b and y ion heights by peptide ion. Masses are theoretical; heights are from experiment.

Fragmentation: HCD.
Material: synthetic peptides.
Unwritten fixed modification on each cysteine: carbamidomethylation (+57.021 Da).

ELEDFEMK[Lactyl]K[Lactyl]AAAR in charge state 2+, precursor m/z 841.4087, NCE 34
(175.119 47.90%) "y1"
(243.134 33.03%) "b2"
(246.156 24.57%) "y2"
(317.193 36.72%) "y3"
(388.230 46.09%) "y4"
(487.203 4.80%) "b4"
(588.346 56.20%) "y5"
(634.272 8.80%) "b5"
(763.314 5.00%) "b6"
(788.462 62.30%) "y6"
(919.503 100.00%) "y7"
(1048.546 75.93%) "y8"
(1195.614 42.80%) "y9"
(1310.641 56.35%) "y10"
(1439.683 33.91%) "y11"

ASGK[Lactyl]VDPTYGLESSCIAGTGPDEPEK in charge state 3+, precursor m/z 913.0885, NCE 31
(147.113 36.57%) "y1"
(159.076 6.91%) "b2"
(187.108 5.80%) "y3++"
(216.098 6.60%) "b3"
(258.145 23.95%) "b5++"
(276.155 3.08%) "y2"
(373.208 100.00%) "y3"
(414.709 1.29%) "b8++"
(416.214 32.54%) "b4"
(465.214 5.12%) "y9++"
(500.733 3.93%) "y10++"
(502.251 14.87%) "y4"
(515.282 12.55%) "b5"
(524.751 2.13%) "b10++"
(581.293 4.38%) "b11++"
(645.814 13.82%) "b12++"
(680.806 8.27%) "y13++"
(714.330 11.35%) "y6"
(727.362 3.79%) "b7"
(771.352 39.79%) "y7"
(788.843 7.77%) "y15++"
(828.410 3.66%) "b8"
(872.400 13.27%) "y8"
(873.896 6.36%) "y17++"
(929.421 93.99%) "y9"
(933.433 10.94%) "b18++"
(983.957 2.29%) "b19++"
(991.473 4.13%) "b9"
(1000.458 58.35%) "y10"
(1048.495 13.93%) "b10"
(1111.992 7.14%) "y21++"
(1113.542 4.05%) "y11"
(1161.579 1.11%) "b11"
(1183.029 0.81%) "b23++"
(1290.621 6.60%) "b12"
(1377.653 3.85%) "b13"
(1737.800 2.24%) "b16"

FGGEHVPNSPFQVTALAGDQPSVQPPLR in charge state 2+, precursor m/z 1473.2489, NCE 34
(175.119 5.83%) "y1"
(385.256 2.86%) "y3"
(391.161 4.04%) "b4"
(482.309 46.90%) "y4"
(528.220 100.00%) "b5"
(610.367 7.59%) "y5"
(627.289 99.32%) "b6"
(796.468 2.31%) "y7"
(838.384 4.62%) "b8"
(893.520 18.58%) "y8"
(925.416 6.04%) "b9"
(1021.579 62.01%) "y9"
(1136.606 3.12%) "y10"
(1160.108 5.15%) "y22++"
(1193.627 16.99%) "y11"
(1264.664 18.36%) "y12"
(1297.596 2.54%) "b12"
(1377.749 11.69%) "y13"
(1396.664 2.44%) "b13"
(1448.786 10.50%) "y14"
(1549.833 17.07%) "y15"
(1648.902 4.58%) "y16"
(1776.960 3.83%) "y17"

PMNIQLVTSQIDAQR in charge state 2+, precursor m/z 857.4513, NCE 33
(175.119 11.43%) "y1"
(229.101 29.37%) "b2"
(303.178 3.52%) "y2"
(343.143 100.00%) "b3"
(374.215 37.13%) "y3"
(456.228 29.27%) "b4"
(489.242 9.52%) "y4"
(584.286 18.77%) "b5"
(602.326 6.94%) "y5"
(697.370 11.63%) "b6"
(730.384 8.64%) "y6"
(796.439 3.43%) "b7"
(817.416 25.90%) "y7"
(897.486 0.55%) "b8"
(918.464 82.37%) "y8"
(1017.532 79.49%) "y9"
(1112.577 2.51%) "b10"
(1130.616 72.56%) "y10"
(1258.675 74.56%) "y11"
(1371.759 21.07%) "y12"
(1485.802 21.61%) "y13"
(1616.842 3.62%) "y14"

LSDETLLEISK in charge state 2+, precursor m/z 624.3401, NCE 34
(147.113 21.44%) "y1"
(201.123 54.54%) "b2"
(234.145 46.48%) "y2"
(316.150 23.57%) "b3"
(347.229 43.38%) "y3"
(445.193 5.43%) "b4"
(476.271 52.25%) "y4"
(546.241 15.16%) "b5"
(589.356 49.93%) "y5"
(659.325 15.10%) "b6"
(702.440 41.87%) "y6"
(803.487 64.75%) "y7"
(901.451 4.42%) "b8"
(932.530 27.20%) "y8"
(1047.557 70.56%) "y9"
(1134.589 100.00%) "y10"

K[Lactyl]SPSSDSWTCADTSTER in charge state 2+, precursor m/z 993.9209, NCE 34
(175.119 56.15%) "y1"
(288.155 39.16%) "b2"
(304.162 8.06%) "y2"
(405.209 10.82%) "y3"
(472.240 9.74%) "b4"
(492.241 16.46%) "y4"
(593.289 100.00%) "y5"
(674.299 10.00%) "b6"
(708.316 24.21%) "y6"
(779.353 40.58%) "y7"

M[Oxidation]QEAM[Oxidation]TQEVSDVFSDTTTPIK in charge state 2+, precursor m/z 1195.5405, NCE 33
(147.113 35.94%) "y1"
(276.101 92.87%) "b2"
(357.250 100.00%) "y3"
(405.144 83.06%) "b3"
(458.297 29.42%) "y4"
(476.181 41.60%) "b4"
(623.216 24.26%) "b5"
(660.393 49.58%) "y6"
(862.452 37.70%) "y8"
(1009.520 76.46%) "y9"
(1108.589 37.28%) "y10"
(1310.647 89.99%) "y12"
(1409.716 43.97%) "y13"
(1538.758 43.75%) "y14"
(1767.865 27.81%) "y16"

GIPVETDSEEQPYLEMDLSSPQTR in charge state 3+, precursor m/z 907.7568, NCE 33
(171.113 3.97%) "b2"
(175.119 16.16%) "y1"
(268.166 7.07%) "b3"
(276.167 5.01%) "y2"
(367.234 3.17%) "b4"
(496.277 4.72%) "b5"
(501.278 55.37%) "y4"
(588.310 59.42%) "y5"
(597.324 3.14%) "b6"
(675.342 100.00%) "y6"
(768.872 3.18%) "y13++"
(788.426 51.56%) "y7"
(903.453 59.38%) "y8"
(928.426 4.74%) "b9"
(1005.460 3.58%) "y17++"
(1034.494 45.09%) "y9"
(1057.468 5.88%) "b10"
(1163.536 48.75%) "y10"
(1185.527 21.81%) "b11"
(1276.620 22.85%) "y11"
(1439.683 6.91%) "y12"
(1445.643 5.65%) "b13"
(1536.736 15.37%) "y13"

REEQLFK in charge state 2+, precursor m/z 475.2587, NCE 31
(147.113 100.00%) "y1"
(268.166 0.33%) "y4++"
(272.130 8.44%) "b4++"
(294.181 38.65%) "y2"
(328.672 2.13%) "b5++"
(402.206 1.04%) "b6++"
(407.265 2.39%) "y3"
(415.194 10.18%) "b3"
(535.324 3.78%) "y4"
(543.252 46.00%) "b4"
(656.336 80.86%) "b5"
(664.366 13.67%) "y5"
(793.409 2.87%) "y6"
(803.405 45.70%) "b6"

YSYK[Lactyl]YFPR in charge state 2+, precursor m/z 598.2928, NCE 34
(175.119 35.96%) "y1"
(251.103 12.52%) "b2"
(272.172 28.96%) "y2"
(391.713 3.43%) "y5++"
(419.240 28.66%) "y3"
(473.245 4.68%) "y6++"
(582.303 100.00%) "y4"
(614.282 3.83%) "b4"
(782.420 62.79%) "y5"
(945.483 65.43%) "y6"
(1032.515 63.23%) "y7"

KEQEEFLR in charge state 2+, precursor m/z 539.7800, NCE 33
(175.119 35.67%) "y1"
(258.145 6.72%) "b2"
(282.661 3.94%) "y4++"
(386.203 3.76%) "b3"
(515.246 4.97%) "b4"
(564.314 60.35%) "y4"
(693.357 97.95%) "y5"
(821.415 100.00%) "y6"

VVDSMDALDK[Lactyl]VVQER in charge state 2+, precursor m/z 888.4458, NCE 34
(175.119 62.11%) "y1"
(199.144 45.04%) "b2"
(304.162 22.89%) "y2"
(314.171 27.29%) "b3"
(401.203 16.19%) "b4"
(432.220 52.54%) "y3"
(531.289 56.25%) "y4"
(630.357 36.84%) "y5"
(718.308 3.39%) "b7"
(830.473 86.43%) "y6"
(831.392 13.09%) "b8"
(945.500 100.00%) "y7"
(1058.584 73.44%) "y8"
(1129.621 68.16%) "y9"
(1146.535 5.73%) "b10"
(1244.648 98.93%) "y10"
(1375.689 27.37%) "y11"
(1462.721 26.71%) "y12"
(1577.748 58.45%) "y13"

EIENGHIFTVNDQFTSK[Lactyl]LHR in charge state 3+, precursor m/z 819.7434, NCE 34
(175.119 56.30%) "y1"
(243.134 15.16%) "b2"
(312.178 31.03%) "y2"
(356.709 7.86%) "y5++"
(407.233 4.67%) "y6++"
(425.262 24.52%) "y3"
(480.767 7.21%) "y7++"
(544.796 5.73%) "y8++"
(602.309 6.19%) "y9++"
(625.378 12.30%) "y4"
(680.300 22.22%) "b6"
(685.323 4.81%) "b12++"
(712.410 50.73%) "y5"
(793.384 19.01%) "b7"
(813.458 100.00%) "y6"
(940.452 14.29%) "b8"
(957.995 3.98%) "y15++"
(960.526 82.47%) "y7"
(1041.500 17.38%) "b9"
(1088.585 18.99%) "y8"
(1140.568 8.56%) "b10"
(1203.612 16.38%) "y9"
(1254.611 4.45%) "b11"
(1317.655 25.34%) "y10"
(1369.638 13.76%) "b12"
(1416.723 4.83%) "y11"
(1497.697 5.81%) "b13"
(1517.771 6.49%) "y12"
(1664.839 8.21%) "y13"

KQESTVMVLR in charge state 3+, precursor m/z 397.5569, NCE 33
(175.119 70.56%) "y1"
(257.161 8.28%) "b2"
(288.203 36.33%) "y2"
(386.203 8.00%) "b3"
(387.271 60.84%) "y3"
(403.234 1.32%) "y7++"
(473.235 3.66%) "b4"
(518.312 100.00%) "y4"
(574.283 15.72%) "b5"
(617.380 10.89%) "y5"
(673.352 8.08%) "b6"